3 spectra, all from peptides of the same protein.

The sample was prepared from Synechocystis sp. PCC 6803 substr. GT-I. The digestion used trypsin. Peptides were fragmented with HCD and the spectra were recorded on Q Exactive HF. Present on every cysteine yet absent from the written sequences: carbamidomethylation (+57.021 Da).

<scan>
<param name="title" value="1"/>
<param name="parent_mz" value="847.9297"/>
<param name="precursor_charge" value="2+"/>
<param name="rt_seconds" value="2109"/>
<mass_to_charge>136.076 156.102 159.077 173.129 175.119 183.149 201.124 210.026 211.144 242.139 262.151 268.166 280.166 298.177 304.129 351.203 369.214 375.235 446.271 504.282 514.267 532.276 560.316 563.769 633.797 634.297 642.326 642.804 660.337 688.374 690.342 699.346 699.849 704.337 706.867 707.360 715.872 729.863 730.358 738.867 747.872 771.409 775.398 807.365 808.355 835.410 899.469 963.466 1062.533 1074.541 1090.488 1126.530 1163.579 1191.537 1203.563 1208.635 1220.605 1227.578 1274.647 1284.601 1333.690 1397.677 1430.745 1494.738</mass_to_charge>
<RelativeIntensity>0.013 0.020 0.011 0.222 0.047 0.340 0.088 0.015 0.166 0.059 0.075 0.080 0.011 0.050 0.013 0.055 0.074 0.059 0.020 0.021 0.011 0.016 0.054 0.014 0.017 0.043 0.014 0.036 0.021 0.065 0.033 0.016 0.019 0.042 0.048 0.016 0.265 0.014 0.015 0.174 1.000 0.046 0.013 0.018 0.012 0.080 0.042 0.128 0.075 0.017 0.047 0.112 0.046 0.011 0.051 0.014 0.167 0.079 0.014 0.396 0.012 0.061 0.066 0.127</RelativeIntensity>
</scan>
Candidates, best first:
1. TVPIGTYQM[+15.9949]QNALSR 99%
Peak identities: 136.076 [immonium Y]; 159.077 [int(GT)]; 173.129 [a2]; 175.119 [y1]; 183.149 [int(PI-CO)]; 201.124 [b2]; 211.144 [int(PI)]; 262.151 [y2]; 268.166 [int(PIG)]; 280.166 [b3-H2O]; 298.177 [b3]; 369.214 [int(PIGT)]; 375.235 [y3]; 446.271 [y4]; 532.276 [int(PIGTY)]; 560.316 [y5]; 563.769 [y9^2]; 633.797 [y11-H2O^2]; 634.297 [y11-NH3^2]; 642.804 [y11^2]; 660.337 [int(PIGTYQ)]; 688.374 [y6]; 690.342 [y12-H2O^2]; 699.346 [y12^2]; 699.849 [y12^2 isotope]; 715.872 [y13-CH4SO^2]; 738.867 [y13-H2O^2]; 747.872 [y13^2]; 771.409 [y7-CH4SO]; 835.410 [y7]; 899.469 [y8-CH4SO]; 963.466 [y8]; 1062.533 [y9-CH4SO]; 1126.530 [y9]; 1163.579 [y10-CH4SO]; 1220.605 [y11-CH4SO]; 1227.578 [y10]; 1284.601 [y11]; 1333.690 [y12-CH4SO]; 1397.677 [y12]; 1430.745 [y13-CH4SO]; 1494.738 [y13]

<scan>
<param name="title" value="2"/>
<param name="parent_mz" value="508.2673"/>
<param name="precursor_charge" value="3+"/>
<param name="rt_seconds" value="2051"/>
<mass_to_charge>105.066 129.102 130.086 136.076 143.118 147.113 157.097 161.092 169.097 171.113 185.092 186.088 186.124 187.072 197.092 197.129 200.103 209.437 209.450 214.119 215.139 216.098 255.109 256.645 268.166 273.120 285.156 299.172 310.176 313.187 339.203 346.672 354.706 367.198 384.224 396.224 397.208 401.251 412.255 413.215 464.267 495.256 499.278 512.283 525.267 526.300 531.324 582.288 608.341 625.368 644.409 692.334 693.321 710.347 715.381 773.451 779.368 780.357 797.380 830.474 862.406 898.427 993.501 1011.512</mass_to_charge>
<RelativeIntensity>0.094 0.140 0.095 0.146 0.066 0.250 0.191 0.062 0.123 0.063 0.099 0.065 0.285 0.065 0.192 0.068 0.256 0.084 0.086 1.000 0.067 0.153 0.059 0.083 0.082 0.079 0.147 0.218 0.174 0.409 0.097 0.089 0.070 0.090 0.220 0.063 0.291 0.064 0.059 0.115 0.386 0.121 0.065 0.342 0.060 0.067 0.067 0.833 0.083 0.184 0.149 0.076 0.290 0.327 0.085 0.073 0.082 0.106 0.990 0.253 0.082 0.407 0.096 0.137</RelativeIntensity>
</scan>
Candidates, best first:
1. VNVAQLTSQGQSYK 99%
Peak identities: 129.102 [y1-H2O]; 130.086 [y1-NH3]; 136.076 [immonium Y]; 143.118 [int(VA-CO)]; 147.113 [y1]; 171.113 [int(VA)]; 186.088 [int(QG)]; 186.124 [a2]; 197.092 [b2-NH3]; 197.129 [int(LT-H2O)]; 200.103 [int(AQ)]; 214.119 [b2]; 215.139 [int(LT)]; 216.098 [int(SQ)]; 255.109 [int(SQG-H2O)]; 273.120 [int(SQG)]; 285.156 [int(NVA)]; 299.172 [int(VAQ)]; 310.176 [y2]; 313.187 [b3]; 346.672 [y6-H2O^2]; 367.198 [b4-NH3]; 384.224 [b4]; 397.208 [y3]; 412.255 [int(VAQL)]; 413.215 [int(NVAQ)]; 495.256 [b5-NH3]; 512.283 [b5]; 525.267 [y4]; 582.288 [y5]; 608.341 [b6-NH3]; 625.368 [b6]; 692.334 [y6-H2O]; 693.321 [y6-NH3]; 710.347 [y6]; 779.368 [y7-H2O]; 780.357 [y7-NH3]; 797.380 [y7]; 898.427 [y8]; 993.501 [y9-H2O]; 1011.512 [y9]

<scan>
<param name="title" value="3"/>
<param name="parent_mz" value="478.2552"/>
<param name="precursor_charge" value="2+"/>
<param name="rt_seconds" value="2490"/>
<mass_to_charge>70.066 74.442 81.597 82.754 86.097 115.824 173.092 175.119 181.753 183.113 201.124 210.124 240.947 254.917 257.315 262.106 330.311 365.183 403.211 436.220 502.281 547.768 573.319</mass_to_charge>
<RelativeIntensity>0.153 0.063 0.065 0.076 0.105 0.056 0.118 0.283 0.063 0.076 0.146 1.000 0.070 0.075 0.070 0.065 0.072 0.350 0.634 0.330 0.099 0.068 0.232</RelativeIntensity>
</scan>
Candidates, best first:
1. [-17.0265]-QVATAVPMR 99%
Peak identities: 70.066 [immonium P]; 173.092 [int(AT)]; 175.119 [y1]; 183.113 [a2]; 365.183 [b4-H2O]; 403.211 [y3]; 436.220 [b5-H2O]; 502.281 [y4]; 573.319 [y5]

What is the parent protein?
Membrane protein (pilM, P74186).

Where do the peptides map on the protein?
VNVAQLTSQGQSYK (25-38), QVATAVPMR (80-88), TVPIGTYQMQNALSR (223-237).

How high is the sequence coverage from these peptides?
Together they cover 38 out of 367 residues (10%).